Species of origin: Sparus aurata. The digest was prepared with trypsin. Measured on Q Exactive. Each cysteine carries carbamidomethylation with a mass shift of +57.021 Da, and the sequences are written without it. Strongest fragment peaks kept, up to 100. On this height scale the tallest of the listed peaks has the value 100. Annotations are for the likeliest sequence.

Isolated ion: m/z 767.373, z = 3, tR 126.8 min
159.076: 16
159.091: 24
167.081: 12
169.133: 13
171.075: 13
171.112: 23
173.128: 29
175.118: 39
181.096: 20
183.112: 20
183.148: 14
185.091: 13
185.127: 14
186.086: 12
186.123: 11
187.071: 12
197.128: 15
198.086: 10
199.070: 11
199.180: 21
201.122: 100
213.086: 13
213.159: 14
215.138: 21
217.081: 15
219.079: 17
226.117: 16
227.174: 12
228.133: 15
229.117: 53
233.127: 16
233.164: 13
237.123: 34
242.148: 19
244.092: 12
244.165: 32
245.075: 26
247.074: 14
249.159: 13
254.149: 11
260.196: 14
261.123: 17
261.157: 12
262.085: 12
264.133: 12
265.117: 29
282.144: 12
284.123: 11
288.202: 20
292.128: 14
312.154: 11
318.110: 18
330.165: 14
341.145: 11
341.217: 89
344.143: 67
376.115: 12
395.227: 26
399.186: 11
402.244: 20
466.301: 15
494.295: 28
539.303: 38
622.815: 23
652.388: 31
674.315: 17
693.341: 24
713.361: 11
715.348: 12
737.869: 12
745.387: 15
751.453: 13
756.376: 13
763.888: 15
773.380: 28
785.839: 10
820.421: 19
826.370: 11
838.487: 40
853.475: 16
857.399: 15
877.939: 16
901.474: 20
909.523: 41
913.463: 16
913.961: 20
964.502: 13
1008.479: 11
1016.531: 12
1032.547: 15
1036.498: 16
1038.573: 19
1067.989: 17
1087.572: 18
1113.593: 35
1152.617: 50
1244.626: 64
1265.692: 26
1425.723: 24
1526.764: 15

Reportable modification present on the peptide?
The answer is no.

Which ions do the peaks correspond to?
| m/z | ion |
|---|---|
| 175.118 | y(1) |
| 201.122 | a(2) |
| 229.117 | b(2) |
| 288.202 | y(2) |
| 312.154 | internal-DLT-H2O |
| 318.110 | internal-DMA |
| 330.165 | internal-DLT |
| 344.143 | b(3) |
| 376.115 | internal-EDM |
| 402.244 | y(3) |
| 539.303 | y(4) |
| 652.388 | y(5) |
| 713.361 | y(12)++ |
| 751.453 | y(6) |
| 763.888 | y(13)++ |
| 838.487 | y(7) |
| 877.939 | y(15)++ |
| 909.523 | y(8) |
| 913.463 | y(16)++ |
| 913.961 | y(16)++ iso1 |
| 1036.498 | y(18)++ |
| 1038.573 | y(9) |
| 1152.617 | y(10) |
| 1265.692 | y(11) |
| 1425.723 | y(12) |
| 1526.764 | y(13) |

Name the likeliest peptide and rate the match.
VEDMADLTCLNEASVLHNLR
Conf.: almost certain
Lower-ranked matches: none close

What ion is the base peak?
m/z 201.122: a(2), the first 2 residues (VE), charge 1+, minus CO.

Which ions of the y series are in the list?
y1, y2, y3, y4, y5, y6, y7, y8, y9, y10, y11, y12, y13, y15, y16 and y18.